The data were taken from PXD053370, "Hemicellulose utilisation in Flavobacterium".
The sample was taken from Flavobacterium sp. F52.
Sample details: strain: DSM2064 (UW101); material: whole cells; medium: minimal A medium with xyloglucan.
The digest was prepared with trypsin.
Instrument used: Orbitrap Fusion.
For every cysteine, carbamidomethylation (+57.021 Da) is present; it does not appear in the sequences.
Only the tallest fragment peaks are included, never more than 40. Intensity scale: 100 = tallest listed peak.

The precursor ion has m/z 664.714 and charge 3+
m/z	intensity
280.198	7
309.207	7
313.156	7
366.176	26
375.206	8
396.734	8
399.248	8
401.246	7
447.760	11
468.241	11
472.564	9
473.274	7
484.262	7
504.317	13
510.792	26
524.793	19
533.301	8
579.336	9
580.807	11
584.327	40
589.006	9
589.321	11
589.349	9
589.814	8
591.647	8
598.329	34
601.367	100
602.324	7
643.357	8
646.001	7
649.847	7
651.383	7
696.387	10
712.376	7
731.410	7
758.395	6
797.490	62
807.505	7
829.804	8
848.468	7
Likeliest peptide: DLHVIKDNLFPVPPLFK - fairly confident, 90%
Modifications: none
Monoisotopic mass: 1991.1244 Da
Explained intensity: 52%
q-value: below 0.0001
Observed mass: 1991.120 Da
Annotated peaks:
601.367,y5
797.490,y7
598.329,b10(2+)
366.176,b3
524.793,b9(2+)
504.317,y4
589.321,b10-H2O(2+)
696.387,b12(2+)
589.814,b10-NH3(2+)
399.248,y7(2+)
651.383,int(PVPPLF)